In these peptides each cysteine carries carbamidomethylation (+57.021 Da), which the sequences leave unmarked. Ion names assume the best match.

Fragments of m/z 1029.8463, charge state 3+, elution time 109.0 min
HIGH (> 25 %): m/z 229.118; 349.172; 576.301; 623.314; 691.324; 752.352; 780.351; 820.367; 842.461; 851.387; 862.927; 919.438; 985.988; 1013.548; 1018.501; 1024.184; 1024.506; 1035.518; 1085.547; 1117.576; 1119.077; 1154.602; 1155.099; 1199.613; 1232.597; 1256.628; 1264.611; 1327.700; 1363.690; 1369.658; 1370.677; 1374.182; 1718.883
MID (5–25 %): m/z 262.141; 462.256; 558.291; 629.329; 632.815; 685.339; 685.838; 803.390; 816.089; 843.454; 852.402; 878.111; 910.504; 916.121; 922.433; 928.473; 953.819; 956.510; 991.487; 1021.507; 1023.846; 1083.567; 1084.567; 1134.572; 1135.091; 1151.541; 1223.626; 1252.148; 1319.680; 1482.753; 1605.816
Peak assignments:
  229.12 b2
  262.14 y2
  349.17 y3
  462.26 y4
  558.29 y5-H2O
  576.30 y5
  632.82 b12²⁺
  685.34 y12²⁺
  685.84 y12²⁺+i
  691.32 y6
  780.35 b7
  803.39 b15²⁺
  820.37 y7
  851.39 b8
  862.93 y15²⁺
  916.12 y25³⁺
  919.44 y8
  922.43 b9
  928.47 b17²⁺
  985.99 b18²⁺
  1018.50 y9
  1023.85 precursor-H2O³⁺
  1024.18 precursor-NH3³⁺
  1024.51 y18-NH3²⁺
  1035.52 b19²⁺
  1083.57 y19²⁺
  1117.58 y10
  1119.08 y20²⁺
  1134.57 b21²⁺
  1151.54 b11
  1154.60 y21²⁺
  1155.10 y21²⁺+i
  1232.60 y11
  1256.63 b23²⁺
  1264.61 b12
  1363.69 b13
  1369.66 y12
  1482.75 y13
  1605.82 b15
  1718.88 b16
Candidate sequences:
#1 DLIDEGHAATQLVNQLHDVVVEN[+0.9840]NLSDK (strong)
Mods: deamidation on N23
Calculated mass: 3086.5156 Da
Source protein: Replication factor C subunit 4 (RFC4, P35249)
Protein's organism: Homo sapiens
Measured neutral mass: 3086.517 Da

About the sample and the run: The sample originates from Homo sapiens. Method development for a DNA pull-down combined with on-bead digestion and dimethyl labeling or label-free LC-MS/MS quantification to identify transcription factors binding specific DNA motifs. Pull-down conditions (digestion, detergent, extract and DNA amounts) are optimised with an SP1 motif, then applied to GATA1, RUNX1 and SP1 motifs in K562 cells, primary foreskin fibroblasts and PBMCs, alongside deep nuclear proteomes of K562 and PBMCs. Experimental condition: treatment: SP1 motif DNA; method: label-free. enzyme=trypsin. Peptides were fragmented with HCD.